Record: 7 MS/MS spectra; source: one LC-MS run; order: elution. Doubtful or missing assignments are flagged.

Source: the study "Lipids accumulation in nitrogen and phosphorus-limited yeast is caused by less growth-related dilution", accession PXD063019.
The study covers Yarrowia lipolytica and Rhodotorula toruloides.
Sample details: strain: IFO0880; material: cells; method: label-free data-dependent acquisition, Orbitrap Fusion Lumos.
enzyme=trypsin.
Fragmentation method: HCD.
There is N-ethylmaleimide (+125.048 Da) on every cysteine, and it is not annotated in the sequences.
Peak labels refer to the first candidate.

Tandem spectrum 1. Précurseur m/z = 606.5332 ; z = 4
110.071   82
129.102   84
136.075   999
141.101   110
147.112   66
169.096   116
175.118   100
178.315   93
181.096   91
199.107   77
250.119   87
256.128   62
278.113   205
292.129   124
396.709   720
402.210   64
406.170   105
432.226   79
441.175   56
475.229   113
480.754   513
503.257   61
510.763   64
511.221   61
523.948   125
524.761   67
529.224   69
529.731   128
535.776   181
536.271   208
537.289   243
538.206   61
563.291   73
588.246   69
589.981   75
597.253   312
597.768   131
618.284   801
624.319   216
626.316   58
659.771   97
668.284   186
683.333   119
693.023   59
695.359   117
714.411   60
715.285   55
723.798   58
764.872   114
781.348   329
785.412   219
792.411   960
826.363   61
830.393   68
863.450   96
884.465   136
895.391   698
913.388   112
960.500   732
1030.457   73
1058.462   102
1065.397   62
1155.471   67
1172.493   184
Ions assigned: immonium Y = 136.075 | y7 = 792.411 | b6 = 618.284 | y9 = 960.500 | y7++ = 396.709 | b8 = 895.391 | y9++ = 480.754 | b7 = 781.348 | y4 = 537.289 | y5 = 624.319 | y10-NH3++ = 536.271 | int YN = 278.113 | b11++ = 668.284 | b10 = 1172.493 | y10-H2O++ = 535.776 | b9++ = 529.731 | int YQ = 292.129 | y12++ = 683.333 | y6 = 695.359 | int PA = 169.096 | y13++ = 764.872 | int PA-CO = 141.101 | int NYQ = 406.170 | b9 = 1058.462 | y1 = 175.118 | b11-NH3++ = 659.771 | y8 = 863.450 | int YN-CO = 250.119 | immonium H = 110.071 | y8++ = 432.226 | a9 = 1030.457 | b10-NH3 = 1155.471 | b4 = 402.210 | int PAS = 256.128 | b5 = 503.257 | b12-NH3++ = 723.798 | y11++ = 626.316 | int YNY = 441.175
Possible identities: {"SRASTDYNYNYQPAPASPQHR": "99%"}
Calculated mass: 2422.1050 Da | Precursor mass error: -0.6 ppm

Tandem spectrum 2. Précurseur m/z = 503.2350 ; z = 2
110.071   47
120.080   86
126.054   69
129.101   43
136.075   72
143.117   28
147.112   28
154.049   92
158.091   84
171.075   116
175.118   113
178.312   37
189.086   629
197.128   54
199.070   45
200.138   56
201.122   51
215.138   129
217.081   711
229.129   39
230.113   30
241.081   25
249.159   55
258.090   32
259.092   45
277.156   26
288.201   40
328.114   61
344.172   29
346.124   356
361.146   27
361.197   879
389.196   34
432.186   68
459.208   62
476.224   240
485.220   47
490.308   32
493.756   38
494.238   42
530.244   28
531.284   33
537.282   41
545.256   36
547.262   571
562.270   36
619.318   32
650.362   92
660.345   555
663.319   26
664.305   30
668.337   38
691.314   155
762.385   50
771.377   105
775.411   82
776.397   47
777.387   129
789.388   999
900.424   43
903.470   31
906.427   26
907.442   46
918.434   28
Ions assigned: y6 = 789.388 | y2 = 361.197 | b2 = 217.081 | a2 = 189.086 | y4 = 547.262 | y5 = 660.345 | b3 = 346.124 | y3 = 476.224 | y1 = 175.118 | y6-H2O = 771.377 | y1-NH3 = 158.091 | b4 = 459.208 | b3-H2O = 328.114 | int EE = 259.092 | b2-H2O = 199.070 | y7-H2O = 900.424 | y2-NH3 = 344.172 | y7 = 918.434 | b5 = 530.244 | int EE-H2O = 241.081
Possible identities: {"SEELADWR": "99%"}
Calculated mass: 1004.4563 Da | Precursor mass error: -0.9 ppm

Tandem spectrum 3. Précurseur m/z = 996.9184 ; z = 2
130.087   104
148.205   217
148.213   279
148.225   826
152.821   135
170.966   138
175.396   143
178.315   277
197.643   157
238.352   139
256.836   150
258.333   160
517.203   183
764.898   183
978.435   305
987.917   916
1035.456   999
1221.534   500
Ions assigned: y9 = 1035.456 | precursor-H2O++ = 987.917 | y10 = 1221.534 | y8 = 978.435
Possible identities: {"QAEAGEDAWGSSQGWEER": "60%"}

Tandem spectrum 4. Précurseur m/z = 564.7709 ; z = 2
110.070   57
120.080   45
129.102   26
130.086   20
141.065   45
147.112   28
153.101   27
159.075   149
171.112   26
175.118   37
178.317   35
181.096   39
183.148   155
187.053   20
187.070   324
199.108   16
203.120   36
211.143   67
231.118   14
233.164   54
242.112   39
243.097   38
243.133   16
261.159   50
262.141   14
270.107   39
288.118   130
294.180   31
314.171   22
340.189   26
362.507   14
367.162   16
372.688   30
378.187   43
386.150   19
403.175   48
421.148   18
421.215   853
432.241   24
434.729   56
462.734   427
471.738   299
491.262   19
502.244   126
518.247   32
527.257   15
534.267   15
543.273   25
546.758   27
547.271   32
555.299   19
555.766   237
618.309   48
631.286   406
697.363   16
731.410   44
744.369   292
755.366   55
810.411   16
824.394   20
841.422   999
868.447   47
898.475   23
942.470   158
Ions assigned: y6 = 841.422 | y6++ = 421.215 | y7-H2O++ = 462.734 | y4 = 631.286 | b2 = 187.070 | y7++ = 471.738 | y5 = 744.369 | precursor-H2O++ = 555.766 | y7 = 942.470 | int PI-CO = 183.148 | a2 = 159.075 | b3 = 288.118 | y3 = 502.244 | int PI = 211.143 | y2 = 403.175 | b3-H2O = 270.107 | int TP-H2O = 181.096 | y1 = 175.118 | y5++ = 372.688 | int TP-CO = 171.112 | y6-NH3 = 824.394 | y2-NH3 = 386.150 | int IE = 243.133 | b4-H2O = 367.162 | int TP = 199.108 | y8-H2O++ = 527.257
Possible identities: {"GETPIEVCR": "99%"}
Calculated mass: 1127.5281 Da | Precursor mass error: -0.8 ppm
Probable second peptide in the scan: FLLHADGLDK (2+), giving y1 = 147.112 | b2 = 261.159 | y2 = 262.141 | y4 = 432.241 | y5 = 547.271 | y6 = 618.309 | b6 = 697.363 | y7 = 755.366 | y8 = 868.447

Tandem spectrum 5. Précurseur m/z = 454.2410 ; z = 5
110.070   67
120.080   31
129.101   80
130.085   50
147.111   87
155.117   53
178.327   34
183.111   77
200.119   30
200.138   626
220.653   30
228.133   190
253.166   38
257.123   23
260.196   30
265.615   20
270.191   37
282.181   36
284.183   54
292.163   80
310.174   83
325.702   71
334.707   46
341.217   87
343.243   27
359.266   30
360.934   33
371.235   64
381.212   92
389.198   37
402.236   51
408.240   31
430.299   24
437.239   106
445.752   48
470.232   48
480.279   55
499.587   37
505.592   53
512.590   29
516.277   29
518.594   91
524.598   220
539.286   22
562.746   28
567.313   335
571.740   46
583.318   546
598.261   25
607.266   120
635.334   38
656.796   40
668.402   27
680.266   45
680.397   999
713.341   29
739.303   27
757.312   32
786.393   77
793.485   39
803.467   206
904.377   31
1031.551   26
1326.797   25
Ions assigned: b5 = 583.318 | y15+++ = 524.598 | int LGG = 228.133 | y1 = 147.111 | b5++ = 292.163 | y1-H2O = 129.101 | y15++ = 786.393 | y6-H2O++ = 325.702 | immonium H = 110.070 | b3 = 371.235 | y5++ = 284.183 | y14+++ = 505.592 | y1-NH3 = 130.085 | int RTPD = 470.232 | y6++ = 334.707 | y11++ = 635.334 | b2-NH3 = 253.166 | b2 = 270.191 | immonium F = 120.080 | y7++ = 408.240 | y3 = 359.266 | y2 = 260.196 | y9++ = 516.277 | a3 = 343.243 | y6 = 668.402 | y9 = 1031.551 | y4 = 430.299
Possible identities: {"IRTPDLGGTSHTTDFTHAVIK": "99%"}
Calculated mass: 2266.1706 Da | Precursor mass error: -0.9 ppm

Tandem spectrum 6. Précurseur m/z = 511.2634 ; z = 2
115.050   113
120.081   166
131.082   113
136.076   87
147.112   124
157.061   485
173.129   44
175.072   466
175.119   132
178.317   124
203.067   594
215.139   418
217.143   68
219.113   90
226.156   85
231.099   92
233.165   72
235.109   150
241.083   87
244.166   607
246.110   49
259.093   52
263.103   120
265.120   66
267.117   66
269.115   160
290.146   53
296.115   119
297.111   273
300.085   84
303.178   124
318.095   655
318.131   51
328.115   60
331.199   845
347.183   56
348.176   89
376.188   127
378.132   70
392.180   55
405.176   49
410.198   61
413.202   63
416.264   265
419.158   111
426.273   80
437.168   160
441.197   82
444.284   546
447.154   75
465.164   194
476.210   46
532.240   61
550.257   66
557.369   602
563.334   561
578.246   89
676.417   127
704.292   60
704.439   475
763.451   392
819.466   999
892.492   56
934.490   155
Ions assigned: y7 = 819.466 | y3 = 331.199 | b3 = 318.095 | y2 = 244.166 | y5 = 557.369 | b2 = 203.067 | y4 = 444.284 | y6 = 704.439 | a2 = 175.072 | b4 = 465.164 | immonium F = 120.081 | a4 = 437.168 | y8 = 934.490 | int DF-CO = 235.109 | int DFI = 376.188 | y1 = 147.112 | int DF = 263.103 | b5 = 578.246 | y2-H2O = 226.156 | b3-H2O = 300.085 | y4-H2O = 426.273 | b4-H2O = 447.154 | int DDF = 378.132 | a5 = 550.257
Possible identities: {"SDDFIISPK": "99%"}
Calculated mass: 1020.5128 Da | Precursor mass error: -0.5 ppm
Probable second peptide in the scan: EESLFLQR (2+), giving y1 = 175.119 | b2 = 259.093 | y2 = 303.178 | y3 = 416.264 | y4 = 563.334 | y5 = 676.417 | y6 = 763.451 | y7 = 892.492

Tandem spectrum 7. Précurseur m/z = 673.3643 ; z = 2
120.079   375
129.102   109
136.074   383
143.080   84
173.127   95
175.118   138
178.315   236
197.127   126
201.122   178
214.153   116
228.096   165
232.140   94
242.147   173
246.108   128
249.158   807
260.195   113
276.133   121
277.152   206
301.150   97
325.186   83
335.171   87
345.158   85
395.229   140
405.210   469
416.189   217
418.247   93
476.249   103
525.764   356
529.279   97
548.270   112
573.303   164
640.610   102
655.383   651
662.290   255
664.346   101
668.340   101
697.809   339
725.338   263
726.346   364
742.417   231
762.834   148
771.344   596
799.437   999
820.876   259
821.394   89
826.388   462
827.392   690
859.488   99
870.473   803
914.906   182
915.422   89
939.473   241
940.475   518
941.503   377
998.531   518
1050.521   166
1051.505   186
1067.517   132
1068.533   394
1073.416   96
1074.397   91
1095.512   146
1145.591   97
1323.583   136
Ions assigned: y9 = 799.437 | y10 = 870.473 | b10-H2O = 827.392 | y7 = 655.383 | y12 = 998.531 | b4 = 405.210 | y11 = 941.503 | immonium F = 120.079 | y8 = 742.417 | b2 = 201.122 | y13++ = 573.303 | y1 = 175.118 | int FGA = 276.133 | b5 = 476.249 | y13 = 1145.591 | b6-H2O = 529.279 | a2 = 173.127 | int PGVA = 325.186
Possible identities: {"LSFGAAGSPGVAGVR": "99%"}
Calculated mass: 1344.7150 Da | Precursor mass error: -0.7 ppm